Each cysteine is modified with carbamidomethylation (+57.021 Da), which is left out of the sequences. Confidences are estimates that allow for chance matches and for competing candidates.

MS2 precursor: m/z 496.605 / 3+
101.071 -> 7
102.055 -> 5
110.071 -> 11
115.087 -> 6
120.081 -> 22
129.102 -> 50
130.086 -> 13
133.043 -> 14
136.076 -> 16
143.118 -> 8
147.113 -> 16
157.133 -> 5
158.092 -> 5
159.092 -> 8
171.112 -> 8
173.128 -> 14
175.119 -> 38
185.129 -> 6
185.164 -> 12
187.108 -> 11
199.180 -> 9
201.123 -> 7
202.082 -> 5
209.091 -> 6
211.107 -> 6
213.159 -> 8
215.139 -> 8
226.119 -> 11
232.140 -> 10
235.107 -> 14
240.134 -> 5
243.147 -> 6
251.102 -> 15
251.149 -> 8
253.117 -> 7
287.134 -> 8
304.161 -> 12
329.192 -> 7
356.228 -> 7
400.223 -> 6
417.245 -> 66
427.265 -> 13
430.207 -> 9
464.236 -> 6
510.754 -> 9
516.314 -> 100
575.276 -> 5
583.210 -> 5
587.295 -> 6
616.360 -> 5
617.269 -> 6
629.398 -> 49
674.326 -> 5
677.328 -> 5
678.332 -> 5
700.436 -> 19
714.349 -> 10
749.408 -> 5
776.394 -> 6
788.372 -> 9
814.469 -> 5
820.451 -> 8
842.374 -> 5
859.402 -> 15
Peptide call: NKLACSNALVLER, 98%
Theoretical neutral mass: 1486.7926 Da | Share of listed intensity explained: 55% | Bonds covered: 11 of 12 | Protein match: Polyamine-modulated factor 1-binding protein 1 (PMFBP1, Q8TBY8) | Organism: Homo sapiens | Order not shown by the fragments: N1-K2
Identified fragments:
  102.06 Imm-E
  133.04 Imm-C(cam)
  157.13 int. LA-CO
  158.09 y1-NH3
  175.12 y1
  185.13 int. LA
  185.16 int. LV-CO
  202.08 int. SN
  213.16 int. LV
  226.12 b2-NH3
  243.15 b2
  287.13 y2-NH3
  304.16 y2
  356.23 b3
  400.22 y3-NH3
  417.25 y3
  427.27 b4
  430.21 b8^2
  516.31 y4
  587.30 b5
  629.40 y5
  674.33 b6
  700.44 y6
  788.37 b7
  814.47 y7
  842.37 b8-NH3
  859.40 b8

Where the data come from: Biological source: Homo sapiens. Sample details: material: ejaculated spermatozoa. Digestion protease: trypsin. How were the ions fragmented? By HCD.